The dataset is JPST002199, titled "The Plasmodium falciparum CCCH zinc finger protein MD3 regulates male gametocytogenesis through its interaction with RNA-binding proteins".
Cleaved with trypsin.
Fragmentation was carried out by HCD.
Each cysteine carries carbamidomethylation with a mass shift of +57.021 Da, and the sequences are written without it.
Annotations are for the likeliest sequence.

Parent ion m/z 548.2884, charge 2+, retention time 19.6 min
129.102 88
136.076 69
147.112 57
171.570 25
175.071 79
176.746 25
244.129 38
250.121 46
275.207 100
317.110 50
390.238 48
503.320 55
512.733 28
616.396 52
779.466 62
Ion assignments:
y1-18 129.102
immonium Y 136.076
y1 147.112
a2 175.071
int DK 244.129
y2 275.207
b3 317.110
y3 390.238
y4 503.320
y5 616.396
y6 779.466
Peptide: DSNYLIDKK - high
Elemental formula: C48H78N12O17
Error: +1.3 ppm
Intensity explained: 85%
Backbone bonds with an ion: 6 of 8
Residues the ladder does not order: D1-N3